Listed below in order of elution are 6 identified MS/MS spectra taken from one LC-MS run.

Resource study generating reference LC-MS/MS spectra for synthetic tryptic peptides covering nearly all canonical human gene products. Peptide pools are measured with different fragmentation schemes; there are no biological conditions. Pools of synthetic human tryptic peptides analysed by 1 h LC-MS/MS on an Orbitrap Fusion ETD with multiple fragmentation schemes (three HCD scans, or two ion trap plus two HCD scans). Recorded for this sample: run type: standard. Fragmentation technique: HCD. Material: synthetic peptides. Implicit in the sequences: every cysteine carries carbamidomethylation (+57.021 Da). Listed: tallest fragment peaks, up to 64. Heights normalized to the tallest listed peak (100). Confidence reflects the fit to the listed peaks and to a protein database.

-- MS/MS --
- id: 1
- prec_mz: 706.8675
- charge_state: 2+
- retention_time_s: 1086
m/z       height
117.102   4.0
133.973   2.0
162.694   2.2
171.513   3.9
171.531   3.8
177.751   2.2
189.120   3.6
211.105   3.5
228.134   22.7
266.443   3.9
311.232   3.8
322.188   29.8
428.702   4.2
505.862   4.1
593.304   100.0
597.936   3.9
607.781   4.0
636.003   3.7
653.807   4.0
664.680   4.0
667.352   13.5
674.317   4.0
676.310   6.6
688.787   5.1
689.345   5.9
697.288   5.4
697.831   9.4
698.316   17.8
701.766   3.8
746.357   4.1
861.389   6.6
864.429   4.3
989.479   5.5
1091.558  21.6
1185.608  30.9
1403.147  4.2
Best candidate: VQPVKDTAHDFR [0.90]
Calculated mass: 1411.7208 Da | Precursor error: -0.3 ppm
Annotation: 211.11 = b2-NH3 | 228.13 = b2 | 322.19 = y2 | 593.30 = y10²⁺ | 746.36 = y6 | 861.39 = y7 | 989.48 = y8 | 1091.56 = b10 | 1185.61 = y10

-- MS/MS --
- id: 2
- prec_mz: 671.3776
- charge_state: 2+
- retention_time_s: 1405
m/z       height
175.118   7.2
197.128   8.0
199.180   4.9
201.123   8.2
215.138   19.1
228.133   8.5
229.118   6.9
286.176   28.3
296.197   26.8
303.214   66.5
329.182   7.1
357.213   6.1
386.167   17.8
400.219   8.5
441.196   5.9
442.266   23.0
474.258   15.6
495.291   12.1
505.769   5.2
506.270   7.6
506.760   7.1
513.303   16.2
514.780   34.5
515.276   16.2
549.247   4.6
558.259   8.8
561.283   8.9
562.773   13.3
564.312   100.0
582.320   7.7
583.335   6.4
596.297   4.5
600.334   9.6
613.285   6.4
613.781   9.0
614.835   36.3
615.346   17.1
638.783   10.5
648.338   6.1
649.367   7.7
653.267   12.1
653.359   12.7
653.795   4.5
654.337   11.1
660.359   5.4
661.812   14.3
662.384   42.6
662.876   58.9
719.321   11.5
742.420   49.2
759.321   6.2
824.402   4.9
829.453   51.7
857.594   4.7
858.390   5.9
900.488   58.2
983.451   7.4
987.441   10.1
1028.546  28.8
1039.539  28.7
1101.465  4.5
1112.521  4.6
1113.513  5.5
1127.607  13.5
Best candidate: ITVQASPNLDKR [0.99]
Calculated mass: 1340.7412 Da | Precursor error: -0.4 ppm
Annotation: 175.12 = y1 | 197.13 = b2-H2O | 201.12 = int(TV) | 215.14 = b2 | 228.13 = int(VQ) | 229.12 = int(LD) | 296.20 = b3-H2O | 303.21 = y2 | 329.18 = int(TVQ) | 357.21 = int(LDK) | 400.22 = int(TVQA) | 442.27 = b4 | 495.29 = b5-H2O | 505.77 = y9-H2O²⁺ | 513.30 = b5 | 514.78 = y9²⁺ | 564.31 = y10²⁺ | 582.32 = b6-H2O | 600.33 = b6 | 614.84 = y11²⁺ | 742.42 = y6 | 829.45 = y7 | 900.49 = y8 | 1028.55 = y9 | 1039.54 = b10 | 1127.61 = y10

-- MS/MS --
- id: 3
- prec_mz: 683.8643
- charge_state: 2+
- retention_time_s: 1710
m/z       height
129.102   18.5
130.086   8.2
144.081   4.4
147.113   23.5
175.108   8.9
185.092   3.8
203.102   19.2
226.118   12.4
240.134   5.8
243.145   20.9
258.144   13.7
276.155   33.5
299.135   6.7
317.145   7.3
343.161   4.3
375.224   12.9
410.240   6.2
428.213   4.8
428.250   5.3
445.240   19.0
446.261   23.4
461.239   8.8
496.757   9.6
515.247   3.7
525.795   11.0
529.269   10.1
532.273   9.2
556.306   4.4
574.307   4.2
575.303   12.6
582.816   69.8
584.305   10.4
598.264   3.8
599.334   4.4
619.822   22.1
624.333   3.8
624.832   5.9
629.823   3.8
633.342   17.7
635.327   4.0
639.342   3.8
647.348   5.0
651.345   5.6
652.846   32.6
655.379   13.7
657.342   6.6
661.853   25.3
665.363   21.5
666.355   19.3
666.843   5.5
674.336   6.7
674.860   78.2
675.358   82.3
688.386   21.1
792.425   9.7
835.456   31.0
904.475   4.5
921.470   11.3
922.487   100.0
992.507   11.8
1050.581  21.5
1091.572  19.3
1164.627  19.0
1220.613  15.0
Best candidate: TTNKSFIEAVEK [0.99]
Calculated mass: 1365.7140 Da | Precursor error: +0.0 ppm
Annotation: 129.10 = y1-H2O | 130.09 = y1-NH3 | 147.11 = y1 | 175.11 = a2 | 185.09 = b2-H2O | 203.10 = b2 | 243.15 = int(NK) | 258.14 = y2-H2O | 276.16 = y2 | 299.14 = b3-H2O | 317.15 = b3 | 375.22 = y3 | 428.21 = b4-NH3 | 428.25 = y4-H2O | 445.24 = b4 | 446.26 = y4 | 461.24 = b8²⁺ | 496.76 = b9²⁺ | 515.25 = b5-NH3 | 525.80 = y9²⁺ | 532.27 = b5 | 574.31 = y10-NH3²⁺ | 575.30 = y5 | 582.82 = y10²⁺ | 624.33 = y11-H2O²⁺ | 624.83 = y11-NH3²⁺ | 633.34 = y11²⁺ | 674.86 = precursor-H2O²⁺ | 675.36 = precursor-H2O²⁺ isotope | 688.39 = y6 | 792.43 = b7 | 835.46 = y7 | 904.48 = y8-H2O | 921.47 = b8 | 922.49 = y8 | 992.51 = b9 | 1050.58 = y9 | 1091.57 = b10 | 1164.63 = y10 | 1220.61 = b11

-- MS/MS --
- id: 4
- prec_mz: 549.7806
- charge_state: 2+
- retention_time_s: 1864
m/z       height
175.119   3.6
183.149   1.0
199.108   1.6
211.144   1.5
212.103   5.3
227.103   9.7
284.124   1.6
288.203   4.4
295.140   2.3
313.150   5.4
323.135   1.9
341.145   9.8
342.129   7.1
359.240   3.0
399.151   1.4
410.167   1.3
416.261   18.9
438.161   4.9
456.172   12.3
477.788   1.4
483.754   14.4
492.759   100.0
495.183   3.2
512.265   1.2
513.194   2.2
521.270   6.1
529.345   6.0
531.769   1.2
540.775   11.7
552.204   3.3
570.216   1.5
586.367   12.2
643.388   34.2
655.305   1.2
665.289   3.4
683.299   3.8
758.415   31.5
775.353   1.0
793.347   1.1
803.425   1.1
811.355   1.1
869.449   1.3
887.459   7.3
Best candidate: GGPEDGGLGALR [0.99]
Calculated mass: 1097.5465 Da | Precursor error: +0.1 ppm
Annotation: 175.12 = y1 | 199.11 = int(PE-CO) | 212.10 = b3 | 227.10 = int(PE) | 284.12 = int(GPE) | 288.20 = y2 | 313.15 = a4 | 323.14 = b4-H2O | 341.15 = b4 | 342.13 = int(PED) | 359.24 = y3 | 399.15 = int(GPED) | 416.26 = y4 | 438.16 = b5-H2O | 456.17 = b5 | 483.75 = y10-H2O²⁺ | 492.76 = y10²⁺ | 495.18 = b6-H2O | 512.27 = y11-H2O²⁺ | 513.19 = b6 | 521.27 = y11²⁺ | 529.35 = y5 | 540.78 = precursor-H2O²⁺ | 552.20 = b7-H2O | 570.22 = b7 | 586.37 = y6 | 643.39 = y7 | 655.31 = a8 | 665.29 = b8-H2O | 683.30 = b8 | 758.42 = y8 | 793.35 = b10-H2O | 811.36 = b10 | 869.45 = y9-H2O | 887.46 = y9

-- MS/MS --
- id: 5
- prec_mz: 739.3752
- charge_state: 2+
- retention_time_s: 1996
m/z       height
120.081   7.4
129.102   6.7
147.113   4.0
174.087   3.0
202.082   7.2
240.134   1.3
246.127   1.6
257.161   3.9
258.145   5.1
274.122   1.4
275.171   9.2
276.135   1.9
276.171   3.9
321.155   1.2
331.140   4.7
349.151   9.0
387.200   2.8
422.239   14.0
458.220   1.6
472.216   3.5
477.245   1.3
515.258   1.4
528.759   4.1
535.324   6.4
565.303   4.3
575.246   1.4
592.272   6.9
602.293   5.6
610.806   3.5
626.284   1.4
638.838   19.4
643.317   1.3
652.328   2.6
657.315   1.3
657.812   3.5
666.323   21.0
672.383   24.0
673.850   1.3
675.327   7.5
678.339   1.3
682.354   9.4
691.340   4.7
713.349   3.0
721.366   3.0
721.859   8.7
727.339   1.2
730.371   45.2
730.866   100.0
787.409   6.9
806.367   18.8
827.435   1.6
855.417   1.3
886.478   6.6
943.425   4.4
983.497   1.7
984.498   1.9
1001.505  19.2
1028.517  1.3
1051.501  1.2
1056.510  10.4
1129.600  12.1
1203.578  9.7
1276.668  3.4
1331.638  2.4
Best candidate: NSFKDVDHLFQK [0.99]
Calculated mass: 1476.7361 Da | Precursor error: -0.2 ppm
Annotation: 120.08 = imm F | 129.10 = y1-H2O | 147.11 = y1 | 174.09 = a2 | 202.08 = b2 | 257.16 = y2-H2O | 258.15 = y2-NH3 | 275.17 = y2 | 276.14 = int(FQ) | 276.17 = int(FK) | 321.16 = a3 | 331.14 = b3-H2O | 349.15 = b3 | 422.24 = y3 | 472.22 = b8²⁺ | 477.25 = b4 | 528.76 = b9²⁺ | 535.32 = y4 | 565.30 = y9²⁺ | 575.25 = b5-NH3 | 592.27 = b5 | 602.29 = b10²⁺ | 638.84 = y10²⁺ | 657.32 = b11-H2O²⁺ | 657.81 = b11-NH3²⁺ | 666.32 = b11²⁺ | 672.38 = y5 | 682.35 = y11²⁺ | 691.34 = b6 | 730.37 = precursor-H2O²⁺ | 730.87 = precursor-NH3²⁺ | 787.41 = y6 | 806.37 = b7 | 886.48 = y7 | 943.43 = b8 | 983.50 = y8-H2O | 984.50 = y8-H2O isotope | 1001.51 = y8 | 1028.52 = a9 | 1056.51 = b9 | 1129.60 = y9 | 1203.58 = b10 | 1276.67 = y10 | 1331.64 = b11

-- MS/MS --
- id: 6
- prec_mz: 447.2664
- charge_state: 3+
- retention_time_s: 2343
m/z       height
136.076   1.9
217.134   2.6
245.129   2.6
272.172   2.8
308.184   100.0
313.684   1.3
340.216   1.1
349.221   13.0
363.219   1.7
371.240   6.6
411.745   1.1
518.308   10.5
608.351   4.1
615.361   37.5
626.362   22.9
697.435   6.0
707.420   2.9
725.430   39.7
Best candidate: EVRALGVPFVPR [0.90]
Calculated mass: 1338.7772 Da | Precursor error: +0.1 ppm
Annotation: 217.13 = int(PF-CO) | 245.13 = int(PF) | 272.17 = y2 | 308.18 = y5²⁺ | 313.68 = b6²⁺ | 363.22 = b7²⁺ | 371.24 = y3 | 411.75 = b8²⁺ | 518.31 = y4 | 608.35 = b6-H2O | 615.36 = y5 | 626.36 = b6 | 697.44 = a7 | 707.42 = b7-H2O | 725.43 = b7